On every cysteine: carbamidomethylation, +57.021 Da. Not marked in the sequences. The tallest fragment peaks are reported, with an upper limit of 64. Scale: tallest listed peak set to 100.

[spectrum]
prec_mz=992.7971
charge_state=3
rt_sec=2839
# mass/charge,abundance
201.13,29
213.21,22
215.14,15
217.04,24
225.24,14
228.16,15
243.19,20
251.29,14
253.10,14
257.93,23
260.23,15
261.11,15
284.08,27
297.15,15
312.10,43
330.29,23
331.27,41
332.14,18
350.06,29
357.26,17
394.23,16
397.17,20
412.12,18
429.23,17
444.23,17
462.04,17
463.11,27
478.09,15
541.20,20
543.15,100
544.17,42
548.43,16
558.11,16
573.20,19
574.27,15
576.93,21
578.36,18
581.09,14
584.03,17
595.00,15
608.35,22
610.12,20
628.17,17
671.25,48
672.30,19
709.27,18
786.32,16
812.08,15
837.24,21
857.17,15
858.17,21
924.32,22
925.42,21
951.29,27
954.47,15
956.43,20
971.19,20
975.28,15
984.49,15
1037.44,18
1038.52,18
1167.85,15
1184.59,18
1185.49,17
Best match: LSEMNPDHIFVQFSDDENADKPDALK via the M+1 peak
Confidence in the match: 80%
Close rivals: LSEMN(+0.98)PDHIFVQFSDDENADKPDALK, probability 5%
Protein: Iron-uptake system-binding protein (feuA, P40409); Residues: 242-267; Protein's organism: Bacillus subtilis
Fragment assignments (first sequence): b2+ = 201.13, y2-NH3+ = 243.19, y2+ = 260.23, b3-H2O+ = 312.10, b3+ = 330.29, y3+ = 331.27, y4-NH3+ or y8++ = 429.23, y5+ = 543.15, y5+ isotope = 544.17, b5-NH3+ = 558.11, y11++ = 608.35, y6+ = 671.25, y13++ = 709.27, y7+ = 786.32, b8+ = 924.32, y9-NH3+ = 954.47, b9+ = 1037.44, b10+ = 1184.59

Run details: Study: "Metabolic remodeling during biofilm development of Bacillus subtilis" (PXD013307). Sample origin: Bacillus subtilis subsp. subtilis NCIB 3610 = ATCC 6051 = DSM 10. Recorded for this sample: strain: NCIB 3610; material: pellicle biofilm cells; time: 28 h. Proteins were proteolysed with trypsin. Ions fragmented via HCD. Fragment tolerance: 0.5 m/z.